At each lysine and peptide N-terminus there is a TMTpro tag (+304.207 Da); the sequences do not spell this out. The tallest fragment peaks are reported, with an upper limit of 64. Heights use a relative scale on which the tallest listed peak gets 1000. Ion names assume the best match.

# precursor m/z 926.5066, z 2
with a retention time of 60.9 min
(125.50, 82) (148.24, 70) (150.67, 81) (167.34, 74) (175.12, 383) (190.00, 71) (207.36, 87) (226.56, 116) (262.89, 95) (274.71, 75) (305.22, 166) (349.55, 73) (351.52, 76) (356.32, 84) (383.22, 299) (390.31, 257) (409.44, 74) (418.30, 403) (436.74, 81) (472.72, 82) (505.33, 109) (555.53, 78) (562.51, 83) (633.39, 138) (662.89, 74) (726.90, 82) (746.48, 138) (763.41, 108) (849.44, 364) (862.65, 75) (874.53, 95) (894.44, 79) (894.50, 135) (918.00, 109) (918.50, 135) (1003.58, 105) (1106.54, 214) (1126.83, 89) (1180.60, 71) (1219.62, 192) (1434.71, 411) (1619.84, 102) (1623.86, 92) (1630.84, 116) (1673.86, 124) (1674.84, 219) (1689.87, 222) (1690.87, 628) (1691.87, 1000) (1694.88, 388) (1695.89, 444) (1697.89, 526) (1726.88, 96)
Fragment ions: 175.12: y1, 383.22: y3, 849.44: y7, 1106.54: y9, 1219.62: y10, 1434.71: y12, 418.30: b1, 505.33: b2, 633.39: b3, 746.48: b4, 874.53: b5, 1003.58: b6, 390.31: a1, 918.00: precursor-NH3^2, 305.22: whole tag, 918.50: precursor-NH3^2 13C
Proposed peptides:
- LSQLQESHLEAHR, 99%
Chemical formula: C73[13C]7H131N23[15N]2O25
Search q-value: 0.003
From protein: Epidermal growth factor receptor substrate 15-like 1 (Eps15l1, Q60902)
Position in protein: 545-557
Organism: Mus musculus
Neutral mass: 1850.999 Da

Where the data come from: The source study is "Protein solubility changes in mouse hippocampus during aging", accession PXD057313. Species of origin: Mus musculus. Conditions of this sample: run type: fraction series; material: hippocampus; fraction: 40. Cleaved with trypsin. Spectra from Orbitrap Exploris 480, fragmentation method HCD.